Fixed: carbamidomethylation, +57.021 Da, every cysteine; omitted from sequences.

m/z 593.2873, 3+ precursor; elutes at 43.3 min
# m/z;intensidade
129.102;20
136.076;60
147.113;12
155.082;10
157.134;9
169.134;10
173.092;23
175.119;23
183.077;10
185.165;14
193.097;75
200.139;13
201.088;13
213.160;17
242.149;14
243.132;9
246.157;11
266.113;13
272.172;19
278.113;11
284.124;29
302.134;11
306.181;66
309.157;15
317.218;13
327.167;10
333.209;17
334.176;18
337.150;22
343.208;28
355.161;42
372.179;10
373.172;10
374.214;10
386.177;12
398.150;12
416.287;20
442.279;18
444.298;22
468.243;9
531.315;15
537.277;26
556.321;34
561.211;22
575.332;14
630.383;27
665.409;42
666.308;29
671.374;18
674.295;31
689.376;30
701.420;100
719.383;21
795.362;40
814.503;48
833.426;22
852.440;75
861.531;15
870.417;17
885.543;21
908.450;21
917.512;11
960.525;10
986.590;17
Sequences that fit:
1. MEHYIPVLEEYQAR (90%)
Mods: none | Molecular formula: C80H120N20O24S | Theoretical neutral mass: 1776.8505 Da | Explained intensity: 20% | Bond coverage: 10 of 13 | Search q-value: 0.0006 | Protein match: Uncharacterized protein (PSYICH_LOCUS10994, A0A9P0D3R4) | Position in protein: 51-64 | Taxon: Psylliodes chrysocephalus | Precursor neutral mass: 1776.840 Da
Peak assignments: 136.076 (imm(Y)) | 795.362 (y6) | 674.295 (b5) | 537.277 (y4) | 175.119 (y1) | 561.211 (b4) | 908.450 (y7) | 870.417 (b7) | 398.150 (b3) | 386.177 (b6++) | 246.157 (y2) | 374.214 (y3) | 372.179 (int(LEE))
Probable second peptide in the scan: EATAIAVDVGLK, charge 2, m/z 593.84; its peaks: 147.113 (y1) | 201.088 (b2) | 302.134 (b3) | 317.218 (y3) | 373.172 (b4) | 416.287 (y4) | 531.315 (y5) | 630.383 (y6) | 701.420 (y7) | 814.503 (y8) | 885.543 (y9) | 986.590 (y10)

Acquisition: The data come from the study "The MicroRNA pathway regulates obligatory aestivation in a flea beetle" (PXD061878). This one is from Psylliodes chrysocephalus. Sample details: material: whole body, adult females (pool of 4). Digestion of the proteins employed trypsin. Measured on Q Exactive (HCD).